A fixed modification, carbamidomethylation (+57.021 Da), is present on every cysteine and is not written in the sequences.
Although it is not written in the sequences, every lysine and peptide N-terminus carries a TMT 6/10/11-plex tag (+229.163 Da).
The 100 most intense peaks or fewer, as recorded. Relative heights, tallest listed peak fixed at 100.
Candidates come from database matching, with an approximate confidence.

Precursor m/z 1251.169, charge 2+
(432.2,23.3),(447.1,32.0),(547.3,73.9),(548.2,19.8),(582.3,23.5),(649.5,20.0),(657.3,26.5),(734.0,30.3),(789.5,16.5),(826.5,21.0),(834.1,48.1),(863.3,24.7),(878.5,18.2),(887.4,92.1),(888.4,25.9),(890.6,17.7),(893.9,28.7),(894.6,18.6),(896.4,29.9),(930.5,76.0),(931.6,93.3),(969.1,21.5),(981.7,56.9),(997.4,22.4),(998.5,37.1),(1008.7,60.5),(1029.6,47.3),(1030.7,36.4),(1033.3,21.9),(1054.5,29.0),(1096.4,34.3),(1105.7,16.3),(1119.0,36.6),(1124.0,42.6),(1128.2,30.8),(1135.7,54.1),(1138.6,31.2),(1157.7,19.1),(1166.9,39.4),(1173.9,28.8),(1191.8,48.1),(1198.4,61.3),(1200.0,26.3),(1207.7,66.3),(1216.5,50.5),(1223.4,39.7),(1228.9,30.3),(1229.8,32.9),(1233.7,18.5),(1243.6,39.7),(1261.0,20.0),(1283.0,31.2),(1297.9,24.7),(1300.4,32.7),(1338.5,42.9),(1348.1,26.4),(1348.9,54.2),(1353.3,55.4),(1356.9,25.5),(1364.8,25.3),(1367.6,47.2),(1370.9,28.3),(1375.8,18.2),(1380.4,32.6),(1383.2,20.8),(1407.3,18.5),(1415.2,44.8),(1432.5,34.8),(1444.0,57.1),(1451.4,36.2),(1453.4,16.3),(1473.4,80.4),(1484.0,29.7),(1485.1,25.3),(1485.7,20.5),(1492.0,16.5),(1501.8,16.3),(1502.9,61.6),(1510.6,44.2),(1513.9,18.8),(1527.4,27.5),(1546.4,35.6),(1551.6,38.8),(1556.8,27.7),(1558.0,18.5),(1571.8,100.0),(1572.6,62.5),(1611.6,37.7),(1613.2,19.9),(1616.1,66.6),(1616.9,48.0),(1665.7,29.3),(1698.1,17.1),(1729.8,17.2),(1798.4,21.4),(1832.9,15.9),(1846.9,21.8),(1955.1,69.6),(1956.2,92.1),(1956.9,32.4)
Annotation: y4 649.5 | y7 930.5 | y8 1029.6 | y12 1501.8 | y14 1729.8 | y16 1955.1 | b2 432.2 | b3 547.3 | b6 887.4 | b12 1571.8 | y16-H2O++ 969.1 | b3 isotope 548.2 | b6 isotope 888.4 | y8 isotope 1030.7 | b12 isotope 1572.6 | y16 isotope 1956.2
What it could be:
#1 AMDPQDLQNTEVPIATTAK, high
Elemental formula: C102[13C]8H183N25[15N]2O36S; Matched intensity: 22%; Bonds covered: 8 of 18; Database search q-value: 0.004

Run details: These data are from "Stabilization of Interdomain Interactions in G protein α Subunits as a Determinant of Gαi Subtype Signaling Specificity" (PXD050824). Taxonomy: Homo sapiens. Proteins were subjected to digestion with trypsin. Spectra from Orbitrap Fusion, fragmentation method CID. Low-resolution MS/MS; allow 0.5 m/z on fragment masses.